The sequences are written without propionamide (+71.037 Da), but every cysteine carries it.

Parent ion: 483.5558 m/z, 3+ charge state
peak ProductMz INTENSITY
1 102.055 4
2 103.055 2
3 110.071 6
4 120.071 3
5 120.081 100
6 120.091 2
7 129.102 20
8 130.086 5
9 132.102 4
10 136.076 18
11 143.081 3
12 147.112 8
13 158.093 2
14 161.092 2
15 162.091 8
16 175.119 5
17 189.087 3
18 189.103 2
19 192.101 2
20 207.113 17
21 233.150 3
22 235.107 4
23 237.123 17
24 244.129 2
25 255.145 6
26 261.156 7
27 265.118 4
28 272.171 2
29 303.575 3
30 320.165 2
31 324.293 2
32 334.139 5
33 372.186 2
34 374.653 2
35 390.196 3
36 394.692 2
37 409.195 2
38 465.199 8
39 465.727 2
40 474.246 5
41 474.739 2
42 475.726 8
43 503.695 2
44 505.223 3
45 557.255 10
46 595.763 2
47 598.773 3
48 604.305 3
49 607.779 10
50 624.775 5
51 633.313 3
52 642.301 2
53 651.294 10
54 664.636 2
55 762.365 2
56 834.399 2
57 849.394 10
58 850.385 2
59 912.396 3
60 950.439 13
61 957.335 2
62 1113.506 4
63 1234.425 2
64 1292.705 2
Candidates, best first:
#1 FSTYTSEKDENK, 0.99
Calculated mass: 1447.6467 Da; Intensity explained: 72%; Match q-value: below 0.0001; Neutral mass: 1447.646 Da; Residues the ladder does not order: none
Annotated peaks: 147.11 = y1; 261.16 = y2; 390.20 = y3; 505.22 = y4; 633.31 = y5; 762.37 = y6; 849.39 = y7; 950.44 = y8; 475.73 = y8²⁺; 1113.51 = y9; 557.26 = y9²⁺; 607.78 = y10²⁺; 651.29 = y11²⁺; 235.11 = b2; 129.10 = y1-H2O; 130.09 = y1-NH3; 244.13 = y2-NH3; 372.19 = y3-H2O; 598.77 = y10-H2O²⁺; 207.11 = a2; 161.09 = internal ST-CO; 189.09 = internal ST; 237.12 = internal TY-CO; 265.12 = internal TY; 102.06 = imm(E); 120.08 = imm(F); 136.08 = imm(Y)

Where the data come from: The biological material was derived from Bos taurus. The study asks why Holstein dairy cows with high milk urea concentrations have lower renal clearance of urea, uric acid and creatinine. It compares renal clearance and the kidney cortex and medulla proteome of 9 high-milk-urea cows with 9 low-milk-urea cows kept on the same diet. Experimental condition: strain: German Holstein; material: kidney cortex and medulla; medium: total mixed ration, 15% crude protein. Proteins were cut into peptides with trypsin. The mass spectrometer used for acquisition was Q Exactive HF.